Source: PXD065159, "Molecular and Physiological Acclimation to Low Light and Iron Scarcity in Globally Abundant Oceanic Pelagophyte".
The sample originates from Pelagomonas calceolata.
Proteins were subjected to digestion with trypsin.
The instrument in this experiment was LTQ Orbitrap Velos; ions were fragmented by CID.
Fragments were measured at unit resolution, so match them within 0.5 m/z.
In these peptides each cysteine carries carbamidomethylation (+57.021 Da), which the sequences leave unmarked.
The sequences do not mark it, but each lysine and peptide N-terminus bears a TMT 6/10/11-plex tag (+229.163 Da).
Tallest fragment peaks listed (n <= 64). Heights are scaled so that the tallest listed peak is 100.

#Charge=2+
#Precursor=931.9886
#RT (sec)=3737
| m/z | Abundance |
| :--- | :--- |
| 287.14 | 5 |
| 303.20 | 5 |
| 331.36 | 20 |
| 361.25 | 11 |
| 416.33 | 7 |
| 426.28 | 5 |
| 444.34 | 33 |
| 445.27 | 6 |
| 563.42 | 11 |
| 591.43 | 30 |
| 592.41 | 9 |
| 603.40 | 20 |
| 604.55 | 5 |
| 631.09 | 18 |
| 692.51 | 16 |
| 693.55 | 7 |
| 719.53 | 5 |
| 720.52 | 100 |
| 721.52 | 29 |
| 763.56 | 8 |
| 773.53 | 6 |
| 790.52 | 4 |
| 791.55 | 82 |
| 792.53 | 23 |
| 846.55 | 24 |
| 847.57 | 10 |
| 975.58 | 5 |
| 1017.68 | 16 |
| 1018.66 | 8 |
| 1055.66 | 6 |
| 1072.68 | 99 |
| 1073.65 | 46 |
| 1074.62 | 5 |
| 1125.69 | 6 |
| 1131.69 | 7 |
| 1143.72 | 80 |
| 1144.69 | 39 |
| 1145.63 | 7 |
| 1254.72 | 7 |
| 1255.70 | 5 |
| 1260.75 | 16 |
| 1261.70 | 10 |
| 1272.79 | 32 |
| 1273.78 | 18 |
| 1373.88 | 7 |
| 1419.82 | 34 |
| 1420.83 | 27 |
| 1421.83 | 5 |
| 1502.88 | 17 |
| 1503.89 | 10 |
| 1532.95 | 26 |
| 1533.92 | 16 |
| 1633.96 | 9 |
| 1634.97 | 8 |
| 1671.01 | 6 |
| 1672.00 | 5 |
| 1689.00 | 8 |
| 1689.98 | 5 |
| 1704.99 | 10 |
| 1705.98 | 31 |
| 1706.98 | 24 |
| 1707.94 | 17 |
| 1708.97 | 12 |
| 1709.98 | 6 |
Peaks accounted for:
* 361.25 = y3 +SVR
* 603.40 = y5 +LE
* 846.55 = y7 +NE
* 975.58 = y8 +E
* 1072.68 = y9 +P
* 1143.72 = y10 +A
* 1272.79 = y11 +E
* 1419.82 = y12 +F
* 1532.95 = y13 +L
* 331.36 = b1 +T
* 444.34 = b2 +L
* 591.43 = b3 +F
* 720.52 = b4 +E
* 791.55 = b5 +A
* 1017.68 = b7 +PE
* 1131.69 = b8 +N
* 1260.75 = b9 +E
* 1373.88 = b10 +L
* 1502.88 = b11 +E
* 1689.00 = b13 +SV
* 1055.66 = y9-NH3
* 1125.69 = y10-H2O
* 1254.72 = y11-H2O
* 426.28 = b2-H2O
* 773.53 = b5-H2O
* 1671.01 = b13-H2O
* 303.20 = a1
* 416.33 = a2
* 692.51 = a4
* 763.56 = a5
* 563.42 = a3 or y10-H2O^2
* 445.27 = b2 M+1
* 592.41 = b3 M+1
* 604.55 = y5 M+1
* 721.52 = b4 M+1
* 792.53 = b5 M+1
* 847.57 = y7 M+1
* 1018.66 = b7 M+1
* 1073.65 = y9 M+1
* 1144.69 = y10 M+1
* 1261.70 = b9 M+1
* 1273.78 = y11 M+1
* 1420.83 = y12 M+1
* 1503.89 = b11 M+1
* 1533.92 = y13 M+1
* 1689.98 = b13 M+1
ID: TLFEAPENELESVR
Estimated confidence: high
Mods: only the fixed ones; Elemental formula: C79[13C]4H132N19[15N]O28; Share of listed intensity explained: 85%; Organism: Pelagomonas calceolata; Stretches of unproven order: S12-V13